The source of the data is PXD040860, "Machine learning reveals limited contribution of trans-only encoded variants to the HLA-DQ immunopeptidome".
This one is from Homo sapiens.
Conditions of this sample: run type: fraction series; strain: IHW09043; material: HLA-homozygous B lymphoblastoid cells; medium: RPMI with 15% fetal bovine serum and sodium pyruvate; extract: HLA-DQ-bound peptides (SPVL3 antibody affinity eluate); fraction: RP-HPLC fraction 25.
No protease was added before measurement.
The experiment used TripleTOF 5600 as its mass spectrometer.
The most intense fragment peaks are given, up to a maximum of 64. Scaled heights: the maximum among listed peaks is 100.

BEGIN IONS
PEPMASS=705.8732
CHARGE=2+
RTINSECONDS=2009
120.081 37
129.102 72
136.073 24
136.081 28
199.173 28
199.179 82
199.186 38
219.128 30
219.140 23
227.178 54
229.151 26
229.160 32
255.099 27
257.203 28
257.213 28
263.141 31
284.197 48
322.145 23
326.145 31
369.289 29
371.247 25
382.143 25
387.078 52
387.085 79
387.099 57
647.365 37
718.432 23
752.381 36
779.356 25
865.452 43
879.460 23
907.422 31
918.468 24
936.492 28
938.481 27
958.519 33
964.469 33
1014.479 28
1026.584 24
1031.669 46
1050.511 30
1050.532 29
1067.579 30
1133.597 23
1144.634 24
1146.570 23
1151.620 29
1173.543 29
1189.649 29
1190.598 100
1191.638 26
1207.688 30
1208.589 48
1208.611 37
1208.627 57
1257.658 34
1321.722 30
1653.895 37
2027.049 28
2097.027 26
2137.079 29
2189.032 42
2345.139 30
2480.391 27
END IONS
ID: ILGLSYAM(+15.99)ANTGIA
Match confidence: confident, 99%
Modifications: oxidation on M8; Calculated mass: 1409.7225 Da; Matched intensity: 31%; Bond coverage: 11 of 13; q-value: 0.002; Taxon: Homo sapiens; Order not shown by the fragments: S5-Y6
Peak identities:
  1014.479 y10
  227.178 b2 +IL
  284.197 b3 +G
  647.365 b6 +LSY
  718.432 b7 +A
  865.452 b8 +M(+15.99)
  936.492 b9 +A
  1050.532 b10 +N
  1151.620 b11 +T
  1208.589 b12 +G
  1321.722 b13 +I
  918.468 b9-H2O
  1133.597 b11-H2O
  1190.598 b12-H2O
  199.179 a2
  322.145 int SYA
  382.143 int YAM(+15.99)
  136.073 immonium Y